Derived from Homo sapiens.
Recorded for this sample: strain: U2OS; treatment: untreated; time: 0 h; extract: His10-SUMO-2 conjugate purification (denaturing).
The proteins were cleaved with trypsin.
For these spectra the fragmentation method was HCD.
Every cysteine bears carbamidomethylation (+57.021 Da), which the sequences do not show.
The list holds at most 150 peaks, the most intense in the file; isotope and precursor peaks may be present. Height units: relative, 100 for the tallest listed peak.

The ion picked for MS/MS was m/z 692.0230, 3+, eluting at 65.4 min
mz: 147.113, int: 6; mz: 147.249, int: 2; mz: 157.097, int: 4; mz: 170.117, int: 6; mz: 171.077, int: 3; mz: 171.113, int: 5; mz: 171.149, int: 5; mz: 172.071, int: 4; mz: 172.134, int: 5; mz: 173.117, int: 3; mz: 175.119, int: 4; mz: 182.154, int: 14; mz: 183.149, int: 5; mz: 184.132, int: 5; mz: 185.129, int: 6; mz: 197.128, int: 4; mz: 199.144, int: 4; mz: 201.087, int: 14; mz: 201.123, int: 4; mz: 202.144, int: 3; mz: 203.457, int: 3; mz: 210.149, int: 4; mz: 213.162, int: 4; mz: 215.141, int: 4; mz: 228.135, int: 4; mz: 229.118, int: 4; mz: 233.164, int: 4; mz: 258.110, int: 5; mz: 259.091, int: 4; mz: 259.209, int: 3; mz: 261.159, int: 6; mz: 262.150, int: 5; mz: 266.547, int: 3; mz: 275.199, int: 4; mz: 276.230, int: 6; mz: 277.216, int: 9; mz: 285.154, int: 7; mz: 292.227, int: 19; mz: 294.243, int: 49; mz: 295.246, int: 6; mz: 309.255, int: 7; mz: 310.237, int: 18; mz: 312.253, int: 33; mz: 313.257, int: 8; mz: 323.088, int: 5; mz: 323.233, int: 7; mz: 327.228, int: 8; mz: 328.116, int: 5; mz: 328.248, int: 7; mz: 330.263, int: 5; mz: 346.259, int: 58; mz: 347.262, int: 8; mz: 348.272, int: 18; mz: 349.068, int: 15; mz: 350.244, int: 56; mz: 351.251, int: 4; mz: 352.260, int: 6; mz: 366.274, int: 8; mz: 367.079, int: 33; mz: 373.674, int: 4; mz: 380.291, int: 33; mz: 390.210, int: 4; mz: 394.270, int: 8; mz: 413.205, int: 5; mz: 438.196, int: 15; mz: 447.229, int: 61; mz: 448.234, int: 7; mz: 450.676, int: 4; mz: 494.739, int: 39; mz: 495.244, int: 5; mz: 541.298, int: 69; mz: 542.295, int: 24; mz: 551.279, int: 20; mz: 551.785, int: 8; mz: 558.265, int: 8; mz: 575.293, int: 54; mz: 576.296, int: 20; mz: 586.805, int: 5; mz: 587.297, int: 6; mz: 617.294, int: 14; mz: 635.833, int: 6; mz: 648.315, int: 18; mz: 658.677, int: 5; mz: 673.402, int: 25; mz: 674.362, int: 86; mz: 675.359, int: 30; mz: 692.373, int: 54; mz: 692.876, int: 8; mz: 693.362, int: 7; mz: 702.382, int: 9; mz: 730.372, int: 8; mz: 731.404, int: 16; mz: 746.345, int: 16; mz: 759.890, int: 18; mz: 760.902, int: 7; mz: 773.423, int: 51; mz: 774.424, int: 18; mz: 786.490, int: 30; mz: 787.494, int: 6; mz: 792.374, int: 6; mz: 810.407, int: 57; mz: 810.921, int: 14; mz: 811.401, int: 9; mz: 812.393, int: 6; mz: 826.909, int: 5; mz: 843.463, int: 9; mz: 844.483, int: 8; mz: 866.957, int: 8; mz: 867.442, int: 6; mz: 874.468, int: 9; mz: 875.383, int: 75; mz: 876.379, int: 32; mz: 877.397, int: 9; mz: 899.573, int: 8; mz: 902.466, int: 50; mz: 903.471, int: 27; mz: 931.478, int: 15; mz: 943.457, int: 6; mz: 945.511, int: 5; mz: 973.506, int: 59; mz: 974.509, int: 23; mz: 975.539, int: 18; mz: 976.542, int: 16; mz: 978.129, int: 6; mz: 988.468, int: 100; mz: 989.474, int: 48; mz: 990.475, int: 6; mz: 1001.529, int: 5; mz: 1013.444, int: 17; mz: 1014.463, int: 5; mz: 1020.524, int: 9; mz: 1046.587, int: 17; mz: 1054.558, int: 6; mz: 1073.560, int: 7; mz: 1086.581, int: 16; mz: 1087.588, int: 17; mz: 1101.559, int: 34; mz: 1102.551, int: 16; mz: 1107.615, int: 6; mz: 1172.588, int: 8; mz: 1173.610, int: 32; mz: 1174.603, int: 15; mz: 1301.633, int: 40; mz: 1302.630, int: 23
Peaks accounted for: [(175.119, "y1 +R"), (262.150, "y2 +S"), (390.210, "y3 +Q"), (447.229, "y4 +G"), (575.293, "y5 +Q"), (674.362, "y6 +V"), (773.423, "y7 +V"), (902.466, "y8 +E"), (973.506, "y9 +A"), (1086.581, "y10 +L"), (617.294, "b5"), (746.345, "b6 +E"), (373.674, "b6++"), (875.383, "b7 +E"), (438.196, "b7++"), (988.468, "b8 +L"), (494.739, "b8++"), (1101.559, "b9 +L"), (551.279, "b9++"), (1172.588, "b10 +A"), (586.805, "b10++"), (1301.633, "b11 +E"), (558.265, "y5-NH3"), (1073.560, "a9"), (171.149, "int(VV-CO)"), (185.129, "int(LA)"), (199.144, "int(VV)"), (201.087, "int(AE)"), (201.123, "int(EV-CO)"), (228.135, "int(VQ)"), (229.118, "int(EV)"), (258.110, "int(QE)"), (259.091, "int(EE)"), (285.154, "int(VQG)"), (448.234, "y4 M+1"), (495.244, "b8++ M+1"), (551.785, "b9++ M+1"), (576.296, "y5 M+1"), (774.424, "y7 M+1"), (876.379, "b7 M+1"), (903.471, "y8 M+1"), (974.509, "y9 M+1"), (989.474, "b8 M+1"), (990.475, "b8 M+2"), (1087.588, "y10 M+1"), (1302.630, "b11 M+1")]
Peptide matches:
- (+43.01)-TRTSQEELLAEVVQGQSR (0.99)
Theoretical neutral mass: 2073.0451 Da
Precursor error: +1.0 ppm
Intensity explained: 46%
Protein match: Zinc finger CCCH domain-containing protein 14 (ZC3H14, Q6PJT7)
Protein's organism: Homo sapiens
Stretches of unproven order: T1-Q5